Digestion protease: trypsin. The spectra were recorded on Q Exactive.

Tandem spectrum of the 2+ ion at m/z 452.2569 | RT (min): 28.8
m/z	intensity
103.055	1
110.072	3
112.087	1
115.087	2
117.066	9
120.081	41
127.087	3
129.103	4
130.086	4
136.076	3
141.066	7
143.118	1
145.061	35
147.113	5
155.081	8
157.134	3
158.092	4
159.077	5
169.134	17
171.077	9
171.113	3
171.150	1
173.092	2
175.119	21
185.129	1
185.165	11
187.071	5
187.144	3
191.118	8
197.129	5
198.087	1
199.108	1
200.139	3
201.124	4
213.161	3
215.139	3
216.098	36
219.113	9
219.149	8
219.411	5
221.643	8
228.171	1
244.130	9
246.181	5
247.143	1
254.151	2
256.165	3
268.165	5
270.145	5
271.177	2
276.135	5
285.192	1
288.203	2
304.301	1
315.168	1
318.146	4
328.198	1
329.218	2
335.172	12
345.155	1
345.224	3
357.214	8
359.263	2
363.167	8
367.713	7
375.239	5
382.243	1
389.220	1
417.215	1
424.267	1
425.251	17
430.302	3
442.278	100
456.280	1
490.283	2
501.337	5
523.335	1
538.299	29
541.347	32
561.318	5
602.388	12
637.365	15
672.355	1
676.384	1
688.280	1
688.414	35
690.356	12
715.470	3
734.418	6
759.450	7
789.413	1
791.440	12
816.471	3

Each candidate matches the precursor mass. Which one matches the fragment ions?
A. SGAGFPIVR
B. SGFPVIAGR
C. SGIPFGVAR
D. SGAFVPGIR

Option D. b and y ions that find a matching peak: 6 for A, 4 for B, 5 for C and 13 for D.

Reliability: high
Matched peaks: 112.087 imm. R-NH3, 117.066 a2, 120.081 imm. F, 127.087 int. PG-CO, 143.118 int. GI-CO, 145.061 b2, 155.081 int. PG, 158.092 y1-NH3, 169.134 int. VP-CO, 171.113 int. GI, 175.119 y1, 191.118 int. AF-CO, 197.129 int. VP, 198.087 b3-H2O, 216.098 b3, 219.113 int. AF, 219.149 int. FV-CO, 221.643 y4²⁺, 247.143 int. FV, 254.151 int. VPG, 268.165 int. PGI, 271.177 y5²⁺, 276.135 int. GAF, 288.203 y2, 328.198 y3-NH3, 335.172 a4, 345.155 b4-H2O, 345.224 y3, 363.167 b4, 424.267 y4-H2O, 425.251 y4-NH3, 442.278 y4, 541.347 y5, 688.414 y6, 759.450 y7, 816.471 y8